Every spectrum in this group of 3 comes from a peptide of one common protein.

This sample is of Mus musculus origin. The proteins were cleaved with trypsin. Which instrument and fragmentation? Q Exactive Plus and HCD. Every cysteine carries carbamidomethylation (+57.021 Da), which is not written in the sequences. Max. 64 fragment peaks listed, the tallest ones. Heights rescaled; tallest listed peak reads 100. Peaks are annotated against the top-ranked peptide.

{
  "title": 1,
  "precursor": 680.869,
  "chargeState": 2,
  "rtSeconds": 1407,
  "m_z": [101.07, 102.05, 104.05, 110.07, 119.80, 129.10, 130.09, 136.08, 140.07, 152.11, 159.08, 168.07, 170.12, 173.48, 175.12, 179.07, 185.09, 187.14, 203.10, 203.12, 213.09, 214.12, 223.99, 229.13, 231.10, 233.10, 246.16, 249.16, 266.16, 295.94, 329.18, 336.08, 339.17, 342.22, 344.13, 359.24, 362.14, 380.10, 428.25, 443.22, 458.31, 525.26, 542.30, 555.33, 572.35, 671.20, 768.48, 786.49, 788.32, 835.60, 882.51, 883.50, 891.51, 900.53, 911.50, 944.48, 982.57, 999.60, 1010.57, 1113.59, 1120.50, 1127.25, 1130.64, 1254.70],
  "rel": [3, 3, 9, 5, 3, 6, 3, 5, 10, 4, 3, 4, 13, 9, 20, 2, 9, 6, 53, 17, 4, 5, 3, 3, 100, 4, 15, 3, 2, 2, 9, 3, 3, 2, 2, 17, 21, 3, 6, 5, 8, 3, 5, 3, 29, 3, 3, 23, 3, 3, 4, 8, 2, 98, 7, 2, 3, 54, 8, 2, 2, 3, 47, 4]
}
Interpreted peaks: 175.12 [y1] | 246.16 [y2] | 359.24 [y3] | 458.31 [y4] | 572.35 [y5] | 786.49 [y6] | 900.53 [y7] | 999.60 [y8] | 1130.64 [y9] | 231.10 [b2] | 362.14 [b3] | 229.13 [y2-NH3] | 342.22 [y3-NH3] | 555.33 [y5-NH3] | 883.50 [y7-NH3] | 982.57 [y8-NH3] | 213.09 [b2-H2O] | 344.13 [b3-H2O] | 203.10 [a2] | 214.12 [VN internal] | 329.18 [NK[hydroxyisobutyryl] internal] | 428.25 [VNK[hydroxyisobutyryl] internal] | 443.22 [NK[hydroxyisobutyryl]N internal] | 542.30 [VNK[hydroxyisobutyryl]N internal] | 102.05 [imm. E] | 104.05 [imm. M]
Best match: TEMVNK[hydroxyisobutyryl]NVLAR (highly likely, 90%)

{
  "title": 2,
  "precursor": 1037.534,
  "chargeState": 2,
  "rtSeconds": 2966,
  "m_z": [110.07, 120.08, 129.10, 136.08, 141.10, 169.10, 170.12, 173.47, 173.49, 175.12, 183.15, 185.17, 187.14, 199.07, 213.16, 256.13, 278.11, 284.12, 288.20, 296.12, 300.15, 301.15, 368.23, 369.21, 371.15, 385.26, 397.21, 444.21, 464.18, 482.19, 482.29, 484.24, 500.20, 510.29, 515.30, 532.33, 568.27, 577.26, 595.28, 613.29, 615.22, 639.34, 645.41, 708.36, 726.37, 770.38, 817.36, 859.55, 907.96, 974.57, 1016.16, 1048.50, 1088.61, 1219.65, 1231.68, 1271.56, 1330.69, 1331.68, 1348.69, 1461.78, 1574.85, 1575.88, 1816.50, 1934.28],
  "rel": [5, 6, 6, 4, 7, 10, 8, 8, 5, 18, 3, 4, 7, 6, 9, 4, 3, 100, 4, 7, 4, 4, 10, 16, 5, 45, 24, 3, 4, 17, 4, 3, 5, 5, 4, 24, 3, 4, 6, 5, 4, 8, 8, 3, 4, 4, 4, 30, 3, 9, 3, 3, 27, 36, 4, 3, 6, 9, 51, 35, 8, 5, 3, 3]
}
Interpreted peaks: 175.12 [y1] | 288.20 [y2] | 385.26 [y3] | 532.33 [y4] | 645.41 [y5] | 859.55 [y6] | 974.57 [y7] | 1088.61 [y8] | 1219.65 [y9] | 1348.69 [y10] | 1461.78 [y11] | 1574.85 [y12] | 500.20 [b5] | 613.29 [b6] | 726.37 [b7] | 368.23 [y3-NH3] | 515.30 [y4-NH3] | 1330.69 [y10-H2O] | 1331.68 [y10-NH3] | 199.07 [b2-H2O] | 296.12 [b3-H2O] | 482.19 [b5-H2O] | 595.28 [b6-H2O] | 708.36 [b7-H2O] | 141.10 [PA-CO internal] | 169.10 [PA internal] | 256.13 [SPA internal] | 284.12 [PAD internal] | 300.15 [ADL internal] | 371.15 [SPAD internal] | 397.21 [PADL internal] | 444.21 [NDK[hydroxyisobutyryl] internal] | 510.29 [PADLL internal] | 639.34 [PADLLE internal] | 120.08 [imm. F]
Best match: ESPADLLEMNDK[hydroxyisobutyryl]LFPLR (highly likely, 90%)

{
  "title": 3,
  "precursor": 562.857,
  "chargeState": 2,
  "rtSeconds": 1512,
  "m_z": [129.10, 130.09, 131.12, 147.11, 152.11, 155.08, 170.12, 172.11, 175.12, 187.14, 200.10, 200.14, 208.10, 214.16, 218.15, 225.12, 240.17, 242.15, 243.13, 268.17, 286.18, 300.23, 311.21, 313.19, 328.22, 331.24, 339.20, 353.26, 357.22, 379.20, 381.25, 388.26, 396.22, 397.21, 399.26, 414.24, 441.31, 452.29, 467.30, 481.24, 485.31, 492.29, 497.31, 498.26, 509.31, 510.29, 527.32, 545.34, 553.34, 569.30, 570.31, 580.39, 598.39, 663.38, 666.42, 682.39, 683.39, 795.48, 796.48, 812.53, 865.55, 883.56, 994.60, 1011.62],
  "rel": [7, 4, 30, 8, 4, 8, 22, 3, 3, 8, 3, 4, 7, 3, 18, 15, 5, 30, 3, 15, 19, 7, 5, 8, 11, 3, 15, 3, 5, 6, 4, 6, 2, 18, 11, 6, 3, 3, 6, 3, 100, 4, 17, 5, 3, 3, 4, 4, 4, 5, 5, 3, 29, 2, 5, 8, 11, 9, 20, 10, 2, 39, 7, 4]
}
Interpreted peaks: 147.11 [y1] | 218.15 [y2] | 331.24 [y3] | 388.26 [y4] | 485.31 [y5] | 598.39 [y6] | 812.53 [y7] | 883.56 [y8] | 1011.62 [y9] | 242.15 [b2] | 313.19 [b3] | 527.32 [b4] | 129.10 [y1-H2O] | 130.09 [y1-NH3] | 200.14 [y2-H2O] | 994.60 [y9-NH3] | 225.12 [b2-NH3] | 509.31 [b4-H2O] | 510.29 [b4-NH3] | 214.16 [a2] | 155.08 [PG internal] | 172.11 [QA-CO internal] | 200.10 [QA internal] | 268.17 [LPG internal] | 286.18 [AK[hydroxyisobutyryl] internal] | 300.23 [K[hydroxyisobutyryl]L-CO internal] | 328.22 [K[hydroxyisobutyryl]L internal] | 339.20 [PGIA internal] | 381.25 [LPGI internal] | 399.26 [AK[hydroxyisobutyryl]L internal] | 414.24 [QAK[hydroxyisobutyryl] internal]
Best match: IQAK[hydroxyisobutyryl]LPGIAK (highly likely, 90%)

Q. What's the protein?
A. Reticulon-3 (Rtn3, Q9ES97).

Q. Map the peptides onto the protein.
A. ESPADLLEMNDKLFPLR (269-285), TEMVNKNVLAR (759-769), IQAKLPGIAK (951-960).

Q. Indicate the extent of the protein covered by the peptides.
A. 38 of 964 amino acid residues (4%).